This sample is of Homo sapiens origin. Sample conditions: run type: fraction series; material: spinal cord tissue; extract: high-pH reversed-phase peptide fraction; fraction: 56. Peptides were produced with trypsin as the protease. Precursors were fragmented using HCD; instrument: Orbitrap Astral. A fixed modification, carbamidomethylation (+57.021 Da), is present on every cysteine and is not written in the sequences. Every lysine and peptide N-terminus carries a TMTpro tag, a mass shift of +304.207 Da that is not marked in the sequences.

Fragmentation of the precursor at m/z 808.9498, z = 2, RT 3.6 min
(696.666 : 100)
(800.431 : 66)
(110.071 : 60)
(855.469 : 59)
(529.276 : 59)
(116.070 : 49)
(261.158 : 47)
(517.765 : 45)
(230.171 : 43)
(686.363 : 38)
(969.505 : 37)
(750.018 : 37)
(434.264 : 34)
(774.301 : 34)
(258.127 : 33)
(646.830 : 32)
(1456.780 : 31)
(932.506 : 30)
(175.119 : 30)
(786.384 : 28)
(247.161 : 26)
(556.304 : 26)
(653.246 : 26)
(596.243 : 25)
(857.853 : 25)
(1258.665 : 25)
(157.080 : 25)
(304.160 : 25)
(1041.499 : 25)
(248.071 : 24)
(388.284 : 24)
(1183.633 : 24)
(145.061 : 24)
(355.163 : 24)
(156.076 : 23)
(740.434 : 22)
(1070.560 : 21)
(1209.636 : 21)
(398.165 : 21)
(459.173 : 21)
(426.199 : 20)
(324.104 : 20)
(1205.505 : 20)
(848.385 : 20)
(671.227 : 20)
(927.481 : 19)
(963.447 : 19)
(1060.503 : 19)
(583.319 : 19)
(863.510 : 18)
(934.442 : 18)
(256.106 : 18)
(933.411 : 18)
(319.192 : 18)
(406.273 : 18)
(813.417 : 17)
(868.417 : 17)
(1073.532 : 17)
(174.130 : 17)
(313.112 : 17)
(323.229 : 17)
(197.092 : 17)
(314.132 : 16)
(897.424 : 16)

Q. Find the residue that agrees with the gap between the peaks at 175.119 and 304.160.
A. Observed difference: 129.041. Matching residue: glutamate (E). Residue mass: 129.043.

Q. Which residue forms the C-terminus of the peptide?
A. R, that is, arginine.

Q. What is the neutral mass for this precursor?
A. By the relation M = (m/z − 1.00728) × 2, M is 1615.885 Da.

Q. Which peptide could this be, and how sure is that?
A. EITNQVVPQER, near certain, 99%

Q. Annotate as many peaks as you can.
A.
ion	m/z
y1	175.119
y2	304.160
y4	529.276
y7	855.469
y8	969.505
y9	1070.560
y10	1183.633
b1	434.264
y10-H2O^2+	583.319
precursor-NH3^2+	800.431
PQE internal	355.163